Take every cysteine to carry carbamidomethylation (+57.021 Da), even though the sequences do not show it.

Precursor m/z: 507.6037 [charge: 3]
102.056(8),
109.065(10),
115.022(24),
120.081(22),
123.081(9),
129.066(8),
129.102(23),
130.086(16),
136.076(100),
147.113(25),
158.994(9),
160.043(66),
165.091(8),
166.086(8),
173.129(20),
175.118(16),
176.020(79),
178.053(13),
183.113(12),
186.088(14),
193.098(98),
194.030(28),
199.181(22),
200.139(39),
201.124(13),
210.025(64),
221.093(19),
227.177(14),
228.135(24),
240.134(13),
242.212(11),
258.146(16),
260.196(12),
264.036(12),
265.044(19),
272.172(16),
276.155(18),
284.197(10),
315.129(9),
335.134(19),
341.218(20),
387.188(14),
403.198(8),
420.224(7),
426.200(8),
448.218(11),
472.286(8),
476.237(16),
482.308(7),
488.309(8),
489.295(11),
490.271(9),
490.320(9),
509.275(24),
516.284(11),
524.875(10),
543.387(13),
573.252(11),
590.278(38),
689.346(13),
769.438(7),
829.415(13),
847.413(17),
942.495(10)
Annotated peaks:
- y1+ +K, 147.113
- y2+ +E, 276.155
- y4+ +AE, 476.237
- y5+ +N, 590.278
- y6+ +V, 689.346
- y8+ +GT, 847.413
- b2+ +GY, 221.093
- b3+ +N, 335.134
- b4+ +L, 448.218
- y1-H2O+, 129.102
- y1-NH3+, 130.086
- y2-H2O+, 258.146
- y3-H2O+, 387.188
- y5-NH3+, 573.252
- y9-H2O+, 942.495
- a2+, 193.098
- a4+, 420.224
- int. LLG, 284.197
- int. NAE, 315.129
- int. NLL, 341.218
- imm. E, 102.056
- imm. Y, 136.076
Candidates, best first:
#1 GYNLLLGTVNAEEK | secure, 99%
Modified residues: none | Calculated monoisotopic mass: 1519.7882 Da | Mass error: +0.7 ppm | Explained intensity: 41% | Source protein: Dynein axonemal heavy chain 3 (DNAH3, Q8TD57) | Location: 570-583 | Protein's organism: Homo sapiens | Observed mass: 1519.789 Da | Residues the ladder does not order: G1-Y2, G7-T8, A11-E12

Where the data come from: The biological material was derived from Homo sapiens. Sample conditions: material: ejaculated spermatozoa. Enzyme: trypsin. Fragmentation method: HCD.